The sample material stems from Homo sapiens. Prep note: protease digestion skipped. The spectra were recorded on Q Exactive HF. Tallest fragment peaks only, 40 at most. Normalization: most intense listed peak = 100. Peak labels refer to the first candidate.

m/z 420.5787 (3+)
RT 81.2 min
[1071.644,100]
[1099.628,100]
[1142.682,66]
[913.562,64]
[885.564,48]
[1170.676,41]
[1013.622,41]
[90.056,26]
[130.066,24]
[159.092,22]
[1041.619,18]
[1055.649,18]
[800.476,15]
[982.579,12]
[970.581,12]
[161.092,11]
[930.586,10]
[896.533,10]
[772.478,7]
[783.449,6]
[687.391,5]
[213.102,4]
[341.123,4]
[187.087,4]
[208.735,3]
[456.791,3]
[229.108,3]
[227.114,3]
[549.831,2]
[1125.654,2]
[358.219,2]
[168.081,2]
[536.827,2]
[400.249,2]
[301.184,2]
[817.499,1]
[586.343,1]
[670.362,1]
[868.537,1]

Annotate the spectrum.
90.056 y_1; 161.092 y_2; 687.391 b_6; 800.476 b_7; 913.562 b_8; 1170.676 b_10; 227.114 b_2-NH3; 670.362 b_6-NH3; 783.449 b_7-NH3; 896.533 b_8-NH3; 772.478 a_7; 885.564 a_8; 1142.682 a_10; 159.092 Imm-W

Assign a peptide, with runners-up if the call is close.
SRLSRSLLWAA
Est. probability: 99%